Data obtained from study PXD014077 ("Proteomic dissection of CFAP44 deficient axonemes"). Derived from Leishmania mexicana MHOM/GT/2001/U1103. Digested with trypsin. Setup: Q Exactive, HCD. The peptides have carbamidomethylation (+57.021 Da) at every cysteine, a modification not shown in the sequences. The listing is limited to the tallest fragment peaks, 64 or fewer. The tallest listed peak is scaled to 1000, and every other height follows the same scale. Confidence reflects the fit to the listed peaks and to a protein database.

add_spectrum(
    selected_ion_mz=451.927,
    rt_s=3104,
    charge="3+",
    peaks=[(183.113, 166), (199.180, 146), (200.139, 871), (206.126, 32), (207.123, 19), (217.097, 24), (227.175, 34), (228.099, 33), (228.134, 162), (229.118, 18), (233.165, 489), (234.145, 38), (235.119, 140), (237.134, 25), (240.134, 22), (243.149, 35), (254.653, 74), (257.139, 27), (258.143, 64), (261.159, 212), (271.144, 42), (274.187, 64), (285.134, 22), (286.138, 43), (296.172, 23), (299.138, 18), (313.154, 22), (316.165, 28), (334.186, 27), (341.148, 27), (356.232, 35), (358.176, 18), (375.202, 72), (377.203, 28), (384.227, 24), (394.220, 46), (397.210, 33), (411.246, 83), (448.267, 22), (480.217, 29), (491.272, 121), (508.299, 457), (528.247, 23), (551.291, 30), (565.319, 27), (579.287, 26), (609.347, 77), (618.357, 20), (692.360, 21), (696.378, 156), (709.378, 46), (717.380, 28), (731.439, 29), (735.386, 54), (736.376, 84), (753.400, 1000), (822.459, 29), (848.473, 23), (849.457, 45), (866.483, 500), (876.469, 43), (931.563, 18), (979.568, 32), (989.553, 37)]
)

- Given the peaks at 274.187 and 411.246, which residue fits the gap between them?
  Observed difference: 137.059. Matching residue: histidine (H). Residue mass: 137.059.

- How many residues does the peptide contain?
  Its length is 12 residues.

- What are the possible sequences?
  NIFLIGSTPHVR - confident, 99%

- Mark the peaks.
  [(274.187, "y2"), (411.246, "y3"), (206.126, "y3(2+)"), (508.299, "y4"), (254.653, "y4(2+)"), (609.347, "y5"), (696.378, "y6"), (753.400, "y7"), (377.203, "y7(2+)"), (866.483, "y8"), (979.568, "y9"), (228.134, "b2"), (375.202, "b3"), (394.220, "y3-17"), (491.272, "y4-17"), (296.172, "y5-18(2+)"), (735.386, "y7-18"), (736.376, "y7-17"), (848.473, "y8-18"), (849.457, "y8-17"), (358.176, "b3-17"), (200.139, "a2"), (199.180, "LI-28 internal"), (207.123, "PH-28 internal"), (227.175, "LI internal"), (233.165, "IF-28 internal"), (235.119, "PH internal"), (237.134, "HV internal"), (240.134, "IGS-18 internal"), (258.143, "IGS internal"), (261.159, "IF internal"), (286.138, "STP internal"), (334.186, "PHV internal")]

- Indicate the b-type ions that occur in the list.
  b2 and b3.

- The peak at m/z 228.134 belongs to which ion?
  For m/z 228.134, the assignment is b2: the first 2 residues (NI), charge 1+.

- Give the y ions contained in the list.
  y2, y3, y4, y5, y6, y7, y8 and y9.